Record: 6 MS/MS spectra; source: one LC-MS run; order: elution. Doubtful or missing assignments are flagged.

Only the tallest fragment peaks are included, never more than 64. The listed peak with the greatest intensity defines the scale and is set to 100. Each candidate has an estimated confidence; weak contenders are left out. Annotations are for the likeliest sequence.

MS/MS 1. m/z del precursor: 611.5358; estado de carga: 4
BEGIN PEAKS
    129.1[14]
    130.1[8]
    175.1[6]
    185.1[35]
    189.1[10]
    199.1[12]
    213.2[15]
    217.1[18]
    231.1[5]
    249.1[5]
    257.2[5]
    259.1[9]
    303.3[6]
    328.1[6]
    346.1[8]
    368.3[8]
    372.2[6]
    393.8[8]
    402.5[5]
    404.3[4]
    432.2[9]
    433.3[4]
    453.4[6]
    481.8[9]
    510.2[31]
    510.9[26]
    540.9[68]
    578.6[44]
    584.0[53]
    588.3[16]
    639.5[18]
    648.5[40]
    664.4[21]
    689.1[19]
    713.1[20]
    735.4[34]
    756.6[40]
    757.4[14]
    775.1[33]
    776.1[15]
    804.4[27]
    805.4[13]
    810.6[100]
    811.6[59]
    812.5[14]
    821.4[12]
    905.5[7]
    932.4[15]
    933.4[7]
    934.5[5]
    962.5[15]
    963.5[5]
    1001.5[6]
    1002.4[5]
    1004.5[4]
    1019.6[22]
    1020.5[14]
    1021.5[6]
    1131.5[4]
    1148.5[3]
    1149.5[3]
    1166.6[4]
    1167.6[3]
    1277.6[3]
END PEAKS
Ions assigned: 303.3 is y2; 432.2 is y3; 217.1 is y3^2; 664.4 is y5; 735.4 is y6; 368.3 is y6^2; 905.5 is y8; 453.4 is y8^2; 962.5 is y9; 481.8 is y9^2; 1019.6 is y10; 1166.6 is y11; 584.0 is y11^2; 648.5 is y12^2; 756.6 is y14^2; 372.2 is b3; 588.3 is b5; 804.4 is b7; 932.4 is b8; 1148.5 is b10; 129.1 is y1-H2O; 1131.5 is b10-NH3; 510.2 is b9^2 or y10^2; 639.5 is b11^2 or y12-H2O^2; 713.1 is y13^2 or b12^2; 805.4 is b7 iso1; 933.4 is b8 iso1; 963.5 is y9 iso1; 1020.5 is y10 iso1; 1167.6 is y11 iso1
Sequences that fit:
1. KGWSESEQSEEFGGGIATMERK [almost certain]
Mods: none
Theoretical neutral mass: 2442.1122 Da
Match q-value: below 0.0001
From protein: LIM domain and actin-binding protein 1 (Lima1, Q9ERG0)
Precursor neutral mass: 2442.114 Da
Residues the ladder does not order: K1-W3, S4-E5, S6-E7, S9-E10, G15-I16, T18-M19, R21-K22

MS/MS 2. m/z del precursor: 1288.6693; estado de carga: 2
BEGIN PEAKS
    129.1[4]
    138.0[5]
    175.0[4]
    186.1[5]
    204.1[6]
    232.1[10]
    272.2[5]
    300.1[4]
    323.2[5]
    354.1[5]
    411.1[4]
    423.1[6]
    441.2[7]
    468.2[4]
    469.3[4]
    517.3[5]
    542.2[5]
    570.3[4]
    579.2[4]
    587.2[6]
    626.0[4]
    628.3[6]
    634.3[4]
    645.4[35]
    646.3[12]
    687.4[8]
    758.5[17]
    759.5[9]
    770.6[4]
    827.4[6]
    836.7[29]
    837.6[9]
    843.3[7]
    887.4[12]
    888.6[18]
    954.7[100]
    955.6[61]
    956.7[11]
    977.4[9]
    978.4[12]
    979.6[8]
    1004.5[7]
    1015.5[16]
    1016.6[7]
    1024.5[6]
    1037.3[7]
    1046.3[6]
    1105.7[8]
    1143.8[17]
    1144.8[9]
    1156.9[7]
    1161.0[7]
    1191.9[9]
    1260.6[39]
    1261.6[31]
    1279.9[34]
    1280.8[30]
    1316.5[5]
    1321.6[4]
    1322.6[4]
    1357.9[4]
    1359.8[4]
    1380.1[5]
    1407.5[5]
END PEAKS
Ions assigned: 645.4 is y6; 758.5 is y7; 887.4 is y8; 1015.5 is y9; 1143.8 is y10; 1046.3 is y18^2; 1260.6 is y23^2; 300.1 is b4; 977.4 is b10; 129.1 is y1-H2O; 628.3 is y6-NH3; 468.2 is b6-H2O; 272.2 is a4; 1279.9 is p-H2O^2; 646.3 is y6 iso1; 759.5 is y7 iso1; 1016.6 is y9 iso1; 1144.8 is y10 iso1
Sequences that fit:
1. GGGQSVQFTDIETLKQELPTGSRK [highly likely]
Mods: none
Theoretical neutral mass: 2575.3242 Da
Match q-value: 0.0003
From protein: Kinesin-like protein KIF23 (Kif23, E9Q5G3)
Precursor neutral mass: 2575.324 Da
Residues the ladder does not order: G2-Q4, S5-V6, Q7-D10, I11-L14, P19-K24

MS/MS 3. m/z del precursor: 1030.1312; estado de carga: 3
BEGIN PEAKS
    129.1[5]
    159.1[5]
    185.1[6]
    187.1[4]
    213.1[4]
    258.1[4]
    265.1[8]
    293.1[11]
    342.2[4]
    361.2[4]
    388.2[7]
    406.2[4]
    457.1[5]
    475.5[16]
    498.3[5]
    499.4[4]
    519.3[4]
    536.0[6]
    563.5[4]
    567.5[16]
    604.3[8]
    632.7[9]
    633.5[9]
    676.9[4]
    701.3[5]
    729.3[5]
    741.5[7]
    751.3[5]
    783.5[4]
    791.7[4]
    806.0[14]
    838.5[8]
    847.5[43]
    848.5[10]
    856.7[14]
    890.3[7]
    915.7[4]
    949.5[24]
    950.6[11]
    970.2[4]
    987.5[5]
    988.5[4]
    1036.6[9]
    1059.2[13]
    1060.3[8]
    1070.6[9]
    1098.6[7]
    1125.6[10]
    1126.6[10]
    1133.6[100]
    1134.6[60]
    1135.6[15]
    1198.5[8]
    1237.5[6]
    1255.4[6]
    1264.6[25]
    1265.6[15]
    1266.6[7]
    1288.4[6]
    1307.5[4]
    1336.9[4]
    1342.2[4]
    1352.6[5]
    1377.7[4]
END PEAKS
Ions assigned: 604.3 is y5; 751.3 is y6; 949.5 is y8; 475.5 is y8^2; 1036.6 is y9; 1133.6 is y10; 567.5 is y10^2; 1264.6 is y11; 632.7 is y11^2; 1377.7 is y12; 293.1 is b2; 406.2 is b3; 1237.5 is b10; 1352.6 is b11; 676.9 is b11^2; 741.5 is b12^2; 806.0 is b13^2; 856.7 is b14^2; 1070.6 is b18^2; 129.1 is y1-H2O; 258.1 is y2-NH3; 265.1 is a2; 847.5 is b14-H2O^2 or b7-H2O; 950.6 is y8 iso1; 1134.6 is y10 iso1; 1265.6 is y11 iso1
Sequences that fit:
1. EYLAECRDQEDEETIMPSPTFSELQK [almost certain]
Mods: none
Theoretical neutral mass: 3087.3689 Da
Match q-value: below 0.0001
From protein: Paternally-expressed gene 3 protein (Peg3, Q3URU2)
Precursor neutral mass: 3087.372 Da
Residues the ladder does not order: E1-Y2, A4-E10, P19-T20, S22-K26

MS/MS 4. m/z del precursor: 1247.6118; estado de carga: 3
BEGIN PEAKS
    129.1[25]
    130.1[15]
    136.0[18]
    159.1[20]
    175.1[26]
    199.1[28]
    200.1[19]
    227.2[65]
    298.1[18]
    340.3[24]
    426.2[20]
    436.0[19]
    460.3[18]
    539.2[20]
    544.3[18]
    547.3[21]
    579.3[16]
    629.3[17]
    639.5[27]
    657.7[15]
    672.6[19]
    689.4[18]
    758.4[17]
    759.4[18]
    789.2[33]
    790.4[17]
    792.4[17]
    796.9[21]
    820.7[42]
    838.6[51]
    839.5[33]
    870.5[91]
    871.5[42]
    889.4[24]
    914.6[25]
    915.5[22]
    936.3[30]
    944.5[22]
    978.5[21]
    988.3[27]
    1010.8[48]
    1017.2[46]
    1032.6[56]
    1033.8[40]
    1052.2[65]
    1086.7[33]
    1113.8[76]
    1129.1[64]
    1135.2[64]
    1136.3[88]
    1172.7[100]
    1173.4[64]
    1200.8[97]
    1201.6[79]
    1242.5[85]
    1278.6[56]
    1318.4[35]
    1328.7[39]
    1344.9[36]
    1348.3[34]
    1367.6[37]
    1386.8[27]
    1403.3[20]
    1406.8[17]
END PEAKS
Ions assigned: 175.1 is y1; 792.4 is y7; 978.5 is y8; 629.3 is y11^2; 1328.7 is y12; 838.6 is y15^2; 889.4 is y16^2; 1010.8 is y18^2; 227.2 is b2; 340.3 is b3; 539.2 is b5; 759.4 is b7; 1200.8 is b11; 1242.5 is b22^2; 1278.6 is b23^2; 460.3 is y4-H2O; 579.3 is b6-NH3; 199.1 is a2; 136.0 is immonium Y; 159.1 is immonium W; 1201.6 is b11 iso1
Sequences that fit:
1. LLIQAGYDVNIKDYDGWTPLHAAAHWGKEEACR [highly likely]
Mods: none
Theoretical neutral mass: 3739.8205 Da
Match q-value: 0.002
From protein: Protein phosphatase 1 regulatory subunit 12A (Ppp1r12a, Q9DBR7)
Precursor neutral mass: 3739.814 Da
Residues the ladder does not order: Q4-A5, G6-Y7, D8-I11, K12-D15, G16-W17, P19-H21, A24-H25, G27-C32

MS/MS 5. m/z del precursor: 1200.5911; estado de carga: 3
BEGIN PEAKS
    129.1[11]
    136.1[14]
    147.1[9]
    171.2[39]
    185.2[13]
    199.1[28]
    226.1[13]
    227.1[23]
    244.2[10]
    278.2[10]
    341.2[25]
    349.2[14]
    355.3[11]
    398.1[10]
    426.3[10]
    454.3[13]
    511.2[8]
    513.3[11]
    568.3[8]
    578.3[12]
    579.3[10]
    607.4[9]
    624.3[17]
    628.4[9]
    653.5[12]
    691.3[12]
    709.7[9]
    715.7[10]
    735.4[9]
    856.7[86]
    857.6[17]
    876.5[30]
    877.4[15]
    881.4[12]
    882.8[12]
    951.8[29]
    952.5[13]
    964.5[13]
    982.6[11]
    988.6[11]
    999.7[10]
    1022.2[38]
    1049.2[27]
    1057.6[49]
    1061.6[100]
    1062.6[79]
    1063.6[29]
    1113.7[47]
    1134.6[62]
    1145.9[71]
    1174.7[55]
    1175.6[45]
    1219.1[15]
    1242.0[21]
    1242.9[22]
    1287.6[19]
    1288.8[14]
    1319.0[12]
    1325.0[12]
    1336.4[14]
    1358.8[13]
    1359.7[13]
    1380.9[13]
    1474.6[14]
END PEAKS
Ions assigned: 147.1 is y1; 349.2 is y3; 578.3 is y5; 876.5 is y8; 1061.6 is y10; 1174.7 is y11; 1287.6 is y12; 1358.8 is y13; 1049.2 is y20^2; 1113.7 is y21^2; 964.5 is y27^3; 1474.6 is y28^2; 1134.6 is y32^3; 199.1 is b2; 129.1 is y1-H2O; 171.2 is a2; 278.2 is y2 or b3-H2O; 136.1 is immonium Y; 877.4 is y8 iso1; 1062.6 is y10 iso1; 1175.6 is y11 iso1; 1288.8 is y12 iso1; 1359.7 is y13 iso1
Sequences that fit:
1. VVPENLGLQEGTHELCYNAACALIGQGQLTQAMK [highly likely]
Mods: none
Theoretical neutral mass: 3598.7582 Da
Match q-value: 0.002
From protein: Signal recognition particle subunit SRP72 (Srp72, F8VQC1)
Precursor neutral mass: 3598.751 Da
Residues the ladder does not order: P3-L6, L8-H13, L15-C21, G25-Q26, G27-L29, T30-Q31, A32-M33

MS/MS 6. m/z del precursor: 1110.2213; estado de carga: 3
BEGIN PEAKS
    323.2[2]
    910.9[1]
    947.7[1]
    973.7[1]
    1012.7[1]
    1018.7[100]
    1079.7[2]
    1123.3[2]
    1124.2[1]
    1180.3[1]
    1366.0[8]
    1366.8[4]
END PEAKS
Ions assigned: 1079.7 is y20^2; 1123.3 is y21^2; 1366.0 is y25^2; 1018.7 is y28^3
Sequences that fit:
1. LYPPQPQFLSPDVLMPSMAGEPYRPPGTSR [about even]
Precursor neutral mass: 3327.642 Da

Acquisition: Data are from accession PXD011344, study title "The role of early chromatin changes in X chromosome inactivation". Sampled organism(s): Mus musculus. Sample conditions: strain: TX1072 female embryonic stem cell line or derived clone; material: embryonic stem cell nuclear extract; extract: anti-FLAG immunoprecipitation, on-bead digest. Proteolysis: trypsin. The fragmentation method was HCD, and the measurements were made on Orbitrap Fusion. Fragment m/z values are accurate only to about 0.5.